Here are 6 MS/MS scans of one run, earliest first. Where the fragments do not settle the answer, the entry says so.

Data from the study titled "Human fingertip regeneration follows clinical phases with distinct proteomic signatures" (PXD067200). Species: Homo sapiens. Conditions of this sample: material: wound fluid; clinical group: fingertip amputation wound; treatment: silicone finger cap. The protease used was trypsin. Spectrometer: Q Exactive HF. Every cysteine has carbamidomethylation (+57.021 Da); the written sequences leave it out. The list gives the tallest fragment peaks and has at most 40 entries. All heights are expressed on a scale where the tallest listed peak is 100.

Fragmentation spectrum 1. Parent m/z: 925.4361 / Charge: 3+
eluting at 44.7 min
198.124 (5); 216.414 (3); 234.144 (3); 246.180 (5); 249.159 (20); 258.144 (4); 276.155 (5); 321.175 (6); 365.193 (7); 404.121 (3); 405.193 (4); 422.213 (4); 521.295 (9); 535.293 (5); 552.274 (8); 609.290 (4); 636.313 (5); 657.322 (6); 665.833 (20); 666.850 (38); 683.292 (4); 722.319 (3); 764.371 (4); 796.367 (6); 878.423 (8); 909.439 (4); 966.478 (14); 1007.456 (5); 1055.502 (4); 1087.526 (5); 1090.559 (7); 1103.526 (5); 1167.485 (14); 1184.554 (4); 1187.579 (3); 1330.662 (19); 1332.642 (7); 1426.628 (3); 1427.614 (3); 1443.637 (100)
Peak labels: none
Possible identities: unknown

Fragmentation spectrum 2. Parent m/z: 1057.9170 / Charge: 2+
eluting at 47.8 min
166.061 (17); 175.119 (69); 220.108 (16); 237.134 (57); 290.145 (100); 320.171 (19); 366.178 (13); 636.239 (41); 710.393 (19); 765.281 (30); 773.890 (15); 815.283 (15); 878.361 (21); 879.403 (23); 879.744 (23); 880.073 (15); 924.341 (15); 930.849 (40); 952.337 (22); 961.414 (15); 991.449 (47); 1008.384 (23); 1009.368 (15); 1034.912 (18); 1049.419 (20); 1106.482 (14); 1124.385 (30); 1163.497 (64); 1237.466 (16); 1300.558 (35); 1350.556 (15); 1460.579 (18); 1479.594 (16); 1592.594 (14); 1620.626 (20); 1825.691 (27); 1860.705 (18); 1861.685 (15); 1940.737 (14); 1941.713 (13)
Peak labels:
175.119	y1
290.145	y2
636.239	y5
765.281	y6
878.361	y7
991.449	y8
1106.482	y9
1163.497	y10
1300.558	y11
1460.579	y12
1620.626	y13
1008.384	y16++
237.134	b2
366.178	b3
815.283	b6
952.337	b7
1009.368	b8
1124.385	b9
1237.466	b10
1350.556	b11
1479.594	b12
1825.691	b15
1940.737	b16
1860.705	y15-H2O
1861.685	y15-NH3
930.849	y15-H2O++
924.341	a7
Possible identities:
1. VHT(+27.99)ECCHGDLLECADDR | 90%

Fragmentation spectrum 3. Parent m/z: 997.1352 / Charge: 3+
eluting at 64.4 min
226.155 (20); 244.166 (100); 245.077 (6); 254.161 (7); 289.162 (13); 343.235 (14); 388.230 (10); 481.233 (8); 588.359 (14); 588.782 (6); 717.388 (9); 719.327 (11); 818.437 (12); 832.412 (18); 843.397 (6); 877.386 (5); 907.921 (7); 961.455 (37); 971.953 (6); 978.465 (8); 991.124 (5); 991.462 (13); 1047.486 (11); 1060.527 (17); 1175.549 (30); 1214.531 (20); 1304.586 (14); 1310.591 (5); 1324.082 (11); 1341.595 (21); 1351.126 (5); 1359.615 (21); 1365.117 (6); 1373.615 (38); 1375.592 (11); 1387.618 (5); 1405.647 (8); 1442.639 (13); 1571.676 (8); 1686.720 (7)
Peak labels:
1405.647	y13
1047.486	y19++
1387.618	y13-H2O
1310.591	y24-H2O++
877.386	b16-NH3++
991.124	precursor-H2O+++
991.462	precursor-NH3+++
Possible identities:
1. FFGNLMDASKLSLCGEE(+14.02)SFGTGSDHIR | 15%
2. FFGNLMDASKLSLCGE(+14.02)ESFGTGSDHIR | 15%
3. FFGNLMDASKLSLCGEESFGTGSD(+14.02)HIR | 10%
4. other | 60%
Localization is not certain.

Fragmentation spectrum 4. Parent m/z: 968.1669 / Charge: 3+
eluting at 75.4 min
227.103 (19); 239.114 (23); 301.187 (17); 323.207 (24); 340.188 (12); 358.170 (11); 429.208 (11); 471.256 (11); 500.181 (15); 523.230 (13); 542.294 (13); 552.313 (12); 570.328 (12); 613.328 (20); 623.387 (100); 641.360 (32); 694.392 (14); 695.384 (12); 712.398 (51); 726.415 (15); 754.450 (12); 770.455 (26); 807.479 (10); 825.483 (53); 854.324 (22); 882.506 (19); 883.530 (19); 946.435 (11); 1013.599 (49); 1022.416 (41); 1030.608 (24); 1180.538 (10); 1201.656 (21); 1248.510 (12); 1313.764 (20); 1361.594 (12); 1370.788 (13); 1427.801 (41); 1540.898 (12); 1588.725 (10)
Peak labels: none
Possible identities: no confident match

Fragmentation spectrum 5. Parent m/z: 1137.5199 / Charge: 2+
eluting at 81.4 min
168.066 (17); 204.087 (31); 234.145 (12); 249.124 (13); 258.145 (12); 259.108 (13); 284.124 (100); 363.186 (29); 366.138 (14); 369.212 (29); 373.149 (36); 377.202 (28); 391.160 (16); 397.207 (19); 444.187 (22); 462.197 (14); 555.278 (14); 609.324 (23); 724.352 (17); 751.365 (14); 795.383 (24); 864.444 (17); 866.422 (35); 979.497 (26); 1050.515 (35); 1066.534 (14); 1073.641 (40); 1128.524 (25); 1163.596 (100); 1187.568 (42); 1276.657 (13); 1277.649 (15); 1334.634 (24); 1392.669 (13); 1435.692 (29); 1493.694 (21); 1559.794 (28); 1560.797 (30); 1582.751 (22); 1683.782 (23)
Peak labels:
377.202	y3
751.365	y6
864.444	y7
1050.515	y9
1187.568	y10
1334.634	y11
1435.692	y12
1582.751	y13
391.160	b3
462.197	b4
259.108	b2-H2O
373.149	b3-H2O
444.187	b4-H2O
249.124	a2
1128.524	precursor-H2O++
Possible identities:
1. EFNAETFTFHADICTLSE(+14.02)K | 65%
2. other | 35%

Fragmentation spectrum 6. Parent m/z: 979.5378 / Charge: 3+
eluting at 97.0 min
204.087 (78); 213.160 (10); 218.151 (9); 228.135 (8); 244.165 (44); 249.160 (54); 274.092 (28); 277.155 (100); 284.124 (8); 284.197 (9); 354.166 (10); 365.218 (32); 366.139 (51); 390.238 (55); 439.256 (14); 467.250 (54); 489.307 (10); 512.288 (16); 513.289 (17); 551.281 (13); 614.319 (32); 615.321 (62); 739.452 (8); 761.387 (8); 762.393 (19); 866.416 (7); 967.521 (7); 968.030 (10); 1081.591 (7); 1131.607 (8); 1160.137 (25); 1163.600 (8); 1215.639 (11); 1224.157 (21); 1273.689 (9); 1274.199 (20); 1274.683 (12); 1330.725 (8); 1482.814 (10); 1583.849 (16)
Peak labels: none
Possible identities: no reliable match